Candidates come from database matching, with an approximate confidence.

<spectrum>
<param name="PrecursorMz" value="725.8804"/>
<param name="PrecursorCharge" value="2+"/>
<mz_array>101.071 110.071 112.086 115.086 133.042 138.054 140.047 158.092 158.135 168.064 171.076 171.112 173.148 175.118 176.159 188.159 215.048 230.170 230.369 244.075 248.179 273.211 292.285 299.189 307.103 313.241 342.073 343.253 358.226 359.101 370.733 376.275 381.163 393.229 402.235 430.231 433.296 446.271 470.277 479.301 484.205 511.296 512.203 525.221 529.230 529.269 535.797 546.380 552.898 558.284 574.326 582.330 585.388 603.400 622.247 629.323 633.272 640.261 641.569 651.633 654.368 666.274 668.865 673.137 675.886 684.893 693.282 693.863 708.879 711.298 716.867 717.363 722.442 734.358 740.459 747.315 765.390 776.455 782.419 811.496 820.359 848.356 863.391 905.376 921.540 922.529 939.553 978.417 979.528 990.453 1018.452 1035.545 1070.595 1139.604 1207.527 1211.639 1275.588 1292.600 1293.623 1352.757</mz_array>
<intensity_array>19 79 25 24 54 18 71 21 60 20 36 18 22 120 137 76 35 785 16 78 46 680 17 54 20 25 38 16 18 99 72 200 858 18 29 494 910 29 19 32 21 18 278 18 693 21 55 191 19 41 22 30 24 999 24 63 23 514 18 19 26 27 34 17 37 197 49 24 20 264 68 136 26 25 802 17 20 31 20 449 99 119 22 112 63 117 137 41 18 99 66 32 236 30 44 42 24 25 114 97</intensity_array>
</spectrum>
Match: (tmt)-C(triox)MQAHGIGK(tmt)
P(correct): 90%
Calculated mass: 1449.7474 Da
Bonds covered: 8 of 8
Organism: Nematostella vectensis
Neutral mass: 1449.746 Da
Explained peaks: 603.400 is y4, 433.296 is y2, 381.163 is b1, 740.459 is y5, 230.170 is whole tag, 640.261 is b3, 811.496 is y6, 512.203 is b2, 711.298 is b4, 1070.595 is y8, 376.275 is y1, 546.380 is y3, 939.553 is y7, 717.363 is prec-NH3^2+, 848.356 is b5, 922.529 is y7-NH3, 905.376 is b6, 820.359 is a5, 110.071 is H immonium, 370.733 is y5^2+, 716.867 is prec-H2O^2+, 1018.452 is b7, 535.797 is y8^2+, 693.282 is b4-H2O, 622.247 is b3-H2O, 585.388 is y4-H2O, 484.205 is a2, 470.277 is y7^2+, 101.071 is Q immonium, 171.112 is int(GI)

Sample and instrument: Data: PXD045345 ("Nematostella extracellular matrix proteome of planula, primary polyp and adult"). This sample is of Nematostella vectensis origin. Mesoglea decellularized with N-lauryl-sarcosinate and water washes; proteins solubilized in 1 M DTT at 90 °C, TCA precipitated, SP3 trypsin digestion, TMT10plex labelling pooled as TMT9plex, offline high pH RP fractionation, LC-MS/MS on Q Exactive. Experimental condition: material: decellularized mesoglea (extracellular matrix). Protease used: trypsin. Instrument: Q Exactive.